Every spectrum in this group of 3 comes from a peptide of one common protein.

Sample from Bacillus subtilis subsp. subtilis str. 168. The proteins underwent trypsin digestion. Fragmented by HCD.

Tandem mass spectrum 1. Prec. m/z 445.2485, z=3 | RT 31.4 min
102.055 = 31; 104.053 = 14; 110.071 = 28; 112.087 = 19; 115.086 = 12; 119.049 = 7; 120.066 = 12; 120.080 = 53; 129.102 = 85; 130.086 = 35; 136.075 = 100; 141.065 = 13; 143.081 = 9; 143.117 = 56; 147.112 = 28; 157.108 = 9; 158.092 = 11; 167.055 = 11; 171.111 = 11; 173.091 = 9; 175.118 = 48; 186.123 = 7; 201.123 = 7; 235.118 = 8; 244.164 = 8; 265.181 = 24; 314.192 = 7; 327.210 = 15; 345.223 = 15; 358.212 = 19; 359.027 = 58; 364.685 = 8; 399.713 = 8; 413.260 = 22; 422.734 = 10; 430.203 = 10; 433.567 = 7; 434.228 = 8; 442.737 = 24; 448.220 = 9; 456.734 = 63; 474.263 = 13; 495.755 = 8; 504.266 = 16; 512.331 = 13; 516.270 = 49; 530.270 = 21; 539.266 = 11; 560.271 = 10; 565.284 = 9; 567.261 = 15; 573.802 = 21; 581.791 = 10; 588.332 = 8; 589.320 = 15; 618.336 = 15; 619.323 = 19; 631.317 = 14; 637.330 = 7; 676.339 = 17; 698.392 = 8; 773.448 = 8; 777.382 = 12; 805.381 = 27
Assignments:
* 136.08 = immonium Y
* 143.12 = a2
* 175.12 = y1
* 102.06 = immonium E
* 805.38 = b7
* 265.18 = y4^2+
* 413.26 = y3-NH3
* 573.80 = y9-NH3^2+
* 619.32 = b5
* 112.09 = immonium R-NH3
* 358.21 = y6^2+
* 676.34 = b6
* 504.27 = y8^2+
* 327.21 = b3
* 512.33 = y4-NH3
* 777.38 = a7
* 171.11 = b2
* 158.09 = y1-NH3
* 422.73 = y7^2+
* 157.11 = y1-H2O
* 495.76 = y8-NH3^2+
* 698.39 = y6-NH3
* 314.19 = y2-NH3
Best candidate: GIRYEGEVVRR
Certainty: 99%
Next best: none

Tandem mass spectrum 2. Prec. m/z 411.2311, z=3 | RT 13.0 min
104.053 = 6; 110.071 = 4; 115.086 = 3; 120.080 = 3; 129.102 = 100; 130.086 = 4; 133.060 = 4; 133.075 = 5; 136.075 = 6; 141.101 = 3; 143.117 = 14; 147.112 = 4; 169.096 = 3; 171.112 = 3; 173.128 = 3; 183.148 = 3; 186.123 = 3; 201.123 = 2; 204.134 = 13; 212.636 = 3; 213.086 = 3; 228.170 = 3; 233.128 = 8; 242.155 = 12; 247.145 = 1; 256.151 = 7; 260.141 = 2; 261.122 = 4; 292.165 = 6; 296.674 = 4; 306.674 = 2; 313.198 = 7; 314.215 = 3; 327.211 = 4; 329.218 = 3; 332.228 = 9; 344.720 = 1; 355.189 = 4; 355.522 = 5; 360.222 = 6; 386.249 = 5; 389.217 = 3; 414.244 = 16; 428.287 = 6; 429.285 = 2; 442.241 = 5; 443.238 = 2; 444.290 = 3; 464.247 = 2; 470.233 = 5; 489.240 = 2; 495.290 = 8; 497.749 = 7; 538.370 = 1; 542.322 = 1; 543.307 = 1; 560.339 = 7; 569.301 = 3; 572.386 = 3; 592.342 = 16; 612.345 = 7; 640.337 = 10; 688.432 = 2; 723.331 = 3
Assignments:
* 129.10 = y1-H2O
* 414.24 = b4
* 592.34 = y5
* 143.12 = a2
* 204.13 = y2
* 640.34 = b6
* 332.23 = y3
* 495.29 = y4
* 612.35 = a6
* 256.15 = b5^2+
* 136.08 = immonium Y
* 470.23 = int. RSPE
* 386.25 = a4
* 327.21 = b3
* 130.09 = y1-NH3
* 147.11 = y1
* 296.67 = y5^2+
* 186.12 = y2-H2O
* 171.11 = b2
* 389.22 = int. PYK
* 314.22 = y3-H2O
* 247.15 = b5-H2O^2+
Best candidate: AVRSPEPYKGK
Certainty: 99%
Next best: none

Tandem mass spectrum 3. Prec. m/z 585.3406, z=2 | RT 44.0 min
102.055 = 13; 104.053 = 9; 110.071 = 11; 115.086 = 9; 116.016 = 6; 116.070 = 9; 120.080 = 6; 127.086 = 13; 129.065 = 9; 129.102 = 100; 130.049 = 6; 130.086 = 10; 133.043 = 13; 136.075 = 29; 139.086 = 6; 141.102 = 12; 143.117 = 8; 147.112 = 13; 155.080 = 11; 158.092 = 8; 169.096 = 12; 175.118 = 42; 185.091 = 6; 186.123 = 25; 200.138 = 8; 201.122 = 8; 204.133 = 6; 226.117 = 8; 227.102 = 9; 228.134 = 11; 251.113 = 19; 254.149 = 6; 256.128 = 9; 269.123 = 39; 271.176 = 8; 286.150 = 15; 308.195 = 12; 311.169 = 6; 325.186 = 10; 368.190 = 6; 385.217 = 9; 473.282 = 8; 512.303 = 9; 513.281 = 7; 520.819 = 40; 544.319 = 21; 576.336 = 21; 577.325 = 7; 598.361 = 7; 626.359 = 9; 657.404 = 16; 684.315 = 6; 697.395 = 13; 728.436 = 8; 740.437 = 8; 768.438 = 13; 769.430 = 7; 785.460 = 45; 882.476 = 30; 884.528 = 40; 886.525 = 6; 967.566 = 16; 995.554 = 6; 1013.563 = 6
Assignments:
* 785.46 = y8
* 175.12 = y1
* 520.82 = y10^2+
* 884.53 = y9
* 269.12 = b2-NH3
* 882.48 = b9
* 576.34 = precursor-H2O^2+
* 544.32 = y5
* 967.57 = a10
* 657.40 = y6
* 286.15 = b2
* 768.44 = b8
* 697.40 = b7
* 102.06 = a1
* 228.13 = int. NI
* 626.36 = b6
* 129.07 = int. GA
* 512.30 = y10-NH3^2+
* 385.22 = b3
* 740.44 = a8
* 200.14 = int. NI-CO
* 728.44 = y7
* 271.18 = y2-NH3
* 158.09 = y1-NH3
* 473.28 = y4
* 513.28 = b5
* 598.36 = a6
* 368.19 = b3-NH3
* 995.55 = b10
Best candidate: ERVGAIAANIR
Certainty: 99%
Next best: none

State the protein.
Large ribosomal subunit protein uL6 (rplF, P46898).

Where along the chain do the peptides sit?
ERVGAIAANIR (140-150), AVRSPEPYKGK (151-161), GIRYEGEVVRR (162-172).

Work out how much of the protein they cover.
33 of its 179 residues (18%).